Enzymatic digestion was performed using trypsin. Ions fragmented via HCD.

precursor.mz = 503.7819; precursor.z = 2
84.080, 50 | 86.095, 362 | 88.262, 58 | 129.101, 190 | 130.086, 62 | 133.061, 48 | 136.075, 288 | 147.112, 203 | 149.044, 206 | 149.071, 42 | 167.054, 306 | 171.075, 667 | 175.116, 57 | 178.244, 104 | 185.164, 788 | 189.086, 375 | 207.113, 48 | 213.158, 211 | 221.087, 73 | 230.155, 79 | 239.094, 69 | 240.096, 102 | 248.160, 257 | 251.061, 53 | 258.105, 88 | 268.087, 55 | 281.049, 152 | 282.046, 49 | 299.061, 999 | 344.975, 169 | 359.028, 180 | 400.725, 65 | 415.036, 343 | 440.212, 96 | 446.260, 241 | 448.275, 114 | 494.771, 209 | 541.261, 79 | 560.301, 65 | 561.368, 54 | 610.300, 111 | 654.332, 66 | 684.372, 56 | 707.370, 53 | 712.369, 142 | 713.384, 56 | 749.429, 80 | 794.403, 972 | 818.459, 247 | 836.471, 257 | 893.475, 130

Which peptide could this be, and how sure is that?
{"LVSFNPTTK": "high, 99%"}

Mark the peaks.
147.112 y1, 248.160 y2, 446.260 y4, 560.301 y5, 707.370 y6, 794.403 y7, 893.475 y8, 213.158 b2, 129.101 y1-H2O, 130.086 y1-NH3, 185.164 a2, 494.771 prec-H2O++, 84.080 imm(K-NH3), 86.095 imm(L/I)

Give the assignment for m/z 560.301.
m/z 560.301 is y5: the last 5 residues (NPTTK), charge 1+.

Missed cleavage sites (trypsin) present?
None present.

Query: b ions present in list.
b2.

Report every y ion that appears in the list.
y1, y2, y4, y5, y6, y7 and y8.